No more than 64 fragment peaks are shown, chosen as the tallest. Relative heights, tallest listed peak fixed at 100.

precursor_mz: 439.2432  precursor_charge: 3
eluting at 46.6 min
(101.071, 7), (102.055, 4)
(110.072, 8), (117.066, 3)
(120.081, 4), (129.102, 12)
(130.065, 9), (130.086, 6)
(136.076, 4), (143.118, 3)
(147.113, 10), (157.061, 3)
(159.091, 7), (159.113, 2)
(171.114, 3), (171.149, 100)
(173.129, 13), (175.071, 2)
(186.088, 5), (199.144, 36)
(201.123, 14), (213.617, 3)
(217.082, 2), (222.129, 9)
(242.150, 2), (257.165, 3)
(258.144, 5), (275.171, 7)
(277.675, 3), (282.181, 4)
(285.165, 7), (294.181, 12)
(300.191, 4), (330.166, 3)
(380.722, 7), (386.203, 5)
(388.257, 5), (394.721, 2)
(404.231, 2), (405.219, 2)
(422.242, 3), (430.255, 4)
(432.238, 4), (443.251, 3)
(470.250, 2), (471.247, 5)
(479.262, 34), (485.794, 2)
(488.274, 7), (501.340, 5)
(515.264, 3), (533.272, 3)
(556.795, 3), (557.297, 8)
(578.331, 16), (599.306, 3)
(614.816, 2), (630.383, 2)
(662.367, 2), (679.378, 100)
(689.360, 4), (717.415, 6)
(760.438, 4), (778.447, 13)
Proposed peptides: {"RQWQSELLQK": 0.90}
Mods: none
Elemental formula: C58H94N18O17
Monoisotopic mass: 1314.7044 Da
Share of listed intensity explained: 16%
Bonds covered: 8 of 9
From protein: BTB/POZ domain-containing protein KCTD8 (Kctd8, Q50H33)
Residues: 464-473
Protein's organism: Mus musculus
Neutral mass: 1314.708 Da
Order not shown by the fragments: R1-Q2
Interpreted peaks: 101.07 -> imm Q; 102.06 -> imm E; 129.10 -> y_1-H2O; 130.09 -> y_1-NH3; 147.11 -> y_1; 159.09 -> imm W; 258.14 -> y_2-NH3; 275.17 -> y_2; 285.17 -> b_2; 388.26 -> y_3; 443.25 -> a_3; 471.25 -> b_3; 501.34 -> y_4; 599.31 -> b_4; 630.38 -> y_5; 717.42 -> y_6
Likely co-fragmented peptide: VVTVGQFK, 2+, precursor 439.26. Ions: 199.14 -> b_2; 294.18 -> y_2; 300.19 -> b_3; 422.24 -> y_3; 479.26 -> y_4; 578.33 -> y_5; 679.38 -> y_6; 778.45 -> y_7

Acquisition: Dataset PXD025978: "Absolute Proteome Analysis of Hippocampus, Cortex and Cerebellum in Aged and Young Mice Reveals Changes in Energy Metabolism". Origin (species): Mus musculus. Proteolytic enzyme: trypsin. Measured on Q Exactive HF (HCD).